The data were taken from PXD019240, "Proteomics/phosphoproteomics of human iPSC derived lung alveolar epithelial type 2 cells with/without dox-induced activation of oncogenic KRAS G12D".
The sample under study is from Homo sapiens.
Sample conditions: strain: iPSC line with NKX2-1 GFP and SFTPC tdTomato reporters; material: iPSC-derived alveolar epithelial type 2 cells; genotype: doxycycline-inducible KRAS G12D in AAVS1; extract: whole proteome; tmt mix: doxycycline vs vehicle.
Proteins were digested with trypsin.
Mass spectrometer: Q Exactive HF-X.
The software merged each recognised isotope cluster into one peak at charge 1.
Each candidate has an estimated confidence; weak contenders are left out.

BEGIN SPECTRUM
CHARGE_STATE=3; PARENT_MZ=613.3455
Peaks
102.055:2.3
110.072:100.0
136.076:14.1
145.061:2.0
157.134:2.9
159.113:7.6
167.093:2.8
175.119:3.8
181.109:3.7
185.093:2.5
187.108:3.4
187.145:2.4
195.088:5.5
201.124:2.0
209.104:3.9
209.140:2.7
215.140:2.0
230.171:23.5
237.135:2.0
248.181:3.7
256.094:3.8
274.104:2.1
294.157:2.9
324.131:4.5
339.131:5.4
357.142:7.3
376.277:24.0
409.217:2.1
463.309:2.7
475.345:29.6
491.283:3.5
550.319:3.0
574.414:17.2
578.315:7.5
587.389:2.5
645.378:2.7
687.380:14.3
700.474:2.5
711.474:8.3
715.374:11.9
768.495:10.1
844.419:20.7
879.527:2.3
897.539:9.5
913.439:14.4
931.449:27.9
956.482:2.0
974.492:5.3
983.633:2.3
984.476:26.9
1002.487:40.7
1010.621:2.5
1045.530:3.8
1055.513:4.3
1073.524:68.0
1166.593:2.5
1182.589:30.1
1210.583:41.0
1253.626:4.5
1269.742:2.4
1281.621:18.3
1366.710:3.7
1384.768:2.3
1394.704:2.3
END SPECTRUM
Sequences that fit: {"K[+229.1629]TEGYSGADISIIVR": 0.45, "none of these": 0.55}
Precursor neutral mass: 1837.015 Da
Assignments: y1 (175.12), y5 (587.39), y6 (700.47), b4 (645.38), imm. E (102.06), imm. Y (136.08), cleaved tag (230.17)